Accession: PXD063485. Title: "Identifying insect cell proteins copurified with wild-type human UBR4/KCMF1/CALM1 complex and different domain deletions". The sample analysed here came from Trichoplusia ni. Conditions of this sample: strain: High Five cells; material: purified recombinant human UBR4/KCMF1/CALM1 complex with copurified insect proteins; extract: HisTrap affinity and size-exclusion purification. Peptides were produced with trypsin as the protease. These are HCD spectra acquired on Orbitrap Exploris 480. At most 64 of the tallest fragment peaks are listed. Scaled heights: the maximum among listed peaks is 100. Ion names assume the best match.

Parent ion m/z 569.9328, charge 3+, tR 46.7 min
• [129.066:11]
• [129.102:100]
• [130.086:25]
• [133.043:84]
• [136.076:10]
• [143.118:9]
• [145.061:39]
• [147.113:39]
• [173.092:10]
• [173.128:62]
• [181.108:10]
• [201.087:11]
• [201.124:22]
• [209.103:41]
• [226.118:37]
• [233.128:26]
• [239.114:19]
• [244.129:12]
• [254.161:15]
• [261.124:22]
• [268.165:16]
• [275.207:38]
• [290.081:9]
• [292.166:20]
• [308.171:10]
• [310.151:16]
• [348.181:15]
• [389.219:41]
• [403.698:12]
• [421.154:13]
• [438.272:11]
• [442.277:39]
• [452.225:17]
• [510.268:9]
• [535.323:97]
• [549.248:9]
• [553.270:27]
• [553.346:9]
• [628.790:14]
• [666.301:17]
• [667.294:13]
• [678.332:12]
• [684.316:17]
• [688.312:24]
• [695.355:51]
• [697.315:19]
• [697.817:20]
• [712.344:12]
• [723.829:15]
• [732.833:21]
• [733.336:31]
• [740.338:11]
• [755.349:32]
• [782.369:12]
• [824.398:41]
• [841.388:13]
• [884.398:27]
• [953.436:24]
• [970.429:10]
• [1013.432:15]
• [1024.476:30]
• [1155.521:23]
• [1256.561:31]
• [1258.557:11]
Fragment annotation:
mz,ion
147.113,y1 +K
275.207,y2 +K
438.272,y3 +Y
535.323,y4 +P
268.165,y4++
695.355,y5 +C(+57.02)
348.181,y5++
824.398,y6 +E
953.436,y7 +E
1024.476,y8 +A
1155.521,y9 +M
1256.561,y10 +T
628.790,y10++
697.315,y11++ +H
732.833,y12++ +A
782.369,y13++ +V
145.061,b1 +(+43.01)-T
244.129,b2 +V
452.225,b4 +AH
553.270,b5 +T
684.316,b6 +M
755.349,b7 +A
884.398,b8 +E
1013.432,b9 +E
129.102,y1-H2O
130.086,y1-NH3
678.332,y5-NH3
403.698,y6-H2O++
688.312,y11-H2O++
723.829,y12-H2O++
226.118,b2-H2O
666.301,b6-H2O
173.092,internal-AE-CO
181.108,internal-AH-CO
201.087,internal-AE
209.103,internal-AH
233.128,internal-PY-CO
239.114,internal-HT
261.124,internal-PY
290.081,internal-EC(+57.02)
292.166,internal-YK
308.171,internal-VAH
310.151,internal-AHT
389.219,internal-PYK
421.154,internal-C(+57.02)PY
549.248,internal-C(+57.02)PYK
133.043,Imm-C(cam)
136.076,Imm-Y
697.817,y11++ 13C
733.336,y12++ 13C
Peptide candidates:
1) (+43.01)-TVAHTMAEEC(+57.02)PYKK (90%)
Formula: C72H114N20O24S2
Calculated mass: 1706.7756 Da
Precursor error: +0.6 ppm
Backbone bonds with an ion: 13 of 13
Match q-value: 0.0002
Organism: Trichoplusia ni
Neutral mass: 1706.777 Da
Order not shown by the fragments: none